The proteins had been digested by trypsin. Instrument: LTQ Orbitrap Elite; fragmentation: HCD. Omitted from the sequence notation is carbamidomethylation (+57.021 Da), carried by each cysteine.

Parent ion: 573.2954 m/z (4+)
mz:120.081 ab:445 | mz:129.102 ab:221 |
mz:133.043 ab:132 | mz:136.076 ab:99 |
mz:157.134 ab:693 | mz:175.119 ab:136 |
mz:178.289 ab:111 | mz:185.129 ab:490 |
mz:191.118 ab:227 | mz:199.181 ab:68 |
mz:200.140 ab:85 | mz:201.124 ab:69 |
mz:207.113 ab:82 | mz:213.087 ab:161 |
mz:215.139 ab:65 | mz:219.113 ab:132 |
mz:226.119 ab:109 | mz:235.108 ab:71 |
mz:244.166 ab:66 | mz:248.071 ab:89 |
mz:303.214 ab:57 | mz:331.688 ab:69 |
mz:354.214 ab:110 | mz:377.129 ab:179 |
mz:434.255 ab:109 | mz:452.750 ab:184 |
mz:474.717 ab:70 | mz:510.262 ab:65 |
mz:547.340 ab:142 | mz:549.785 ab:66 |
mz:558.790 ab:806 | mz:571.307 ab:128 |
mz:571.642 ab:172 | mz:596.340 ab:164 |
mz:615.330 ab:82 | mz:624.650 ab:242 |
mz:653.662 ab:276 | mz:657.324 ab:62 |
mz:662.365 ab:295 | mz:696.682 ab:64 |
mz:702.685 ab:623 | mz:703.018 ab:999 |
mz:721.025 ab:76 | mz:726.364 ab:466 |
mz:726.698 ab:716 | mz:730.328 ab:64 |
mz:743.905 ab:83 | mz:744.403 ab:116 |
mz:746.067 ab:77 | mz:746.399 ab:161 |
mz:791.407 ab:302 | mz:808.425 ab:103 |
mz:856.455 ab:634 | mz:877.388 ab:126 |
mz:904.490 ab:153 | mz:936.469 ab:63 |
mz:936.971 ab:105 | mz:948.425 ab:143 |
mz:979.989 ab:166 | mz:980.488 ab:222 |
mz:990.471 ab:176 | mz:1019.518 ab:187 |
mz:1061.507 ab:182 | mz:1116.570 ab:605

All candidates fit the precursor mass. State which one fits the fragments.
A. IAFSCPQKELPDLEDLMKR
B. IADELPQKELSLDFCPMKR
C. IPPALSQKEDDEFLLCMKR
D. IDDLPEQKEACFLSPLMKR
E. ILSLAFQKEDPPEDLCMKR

Final answer: A, IAFSCPQKELPDLEDLMKR. Matched fragment ions of the b and y series: 25 for A, 6 for B, 4 for C, 5 for D and 4 for E.

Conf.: confident
Peaks accounted for: 120.081 [imm F], 133.043 [imm C(cam)], 157.134 [a2], 175.119 [y1], 185.129 [b2], 191.118 [internal AF-CO], 207.113 [internal FS-CO], 213.087 [internal PD], 219.113 [internal AF], 226.119 [internal PQ], 235.108 [internal FS], 248.071 [internal SC], 303.214 [y2], 331.688 [y5 2+], 354.214 [internal PQK], 434.255 [y3], 452.750 [y7 2+], 510.262 [y8 2+], 547.340 [y4], 549.785 [y9-H2O 2+], 558.790 [y9 2+], 571.307 [y14 3+], 571.642 [y14 3+ M+1], 596.340 [internal PQKEL], 615.330 [y10 2+], 624.650 [y15 3+], 653.662 [y16 3+], 662.365 [y5], 702.685 [y17 3+], 703.018 [y17 3+ M+1], 726.364 [y18 3+], 726.698 [y18 3+ M+1], 743.905 [y12 2+], 744.403 [y12 2+ M+1], 791.407 [y6], 856.455 [y14 2+], 904.490 [y7], 936.469 [y15 2+], 936.971 [y15 2+ M+1], 979.989 [y16 2+], 980.488 [y16 2+ M+1], 1019.518 [y8], 1061.507 [b9], 1116.570 [y9]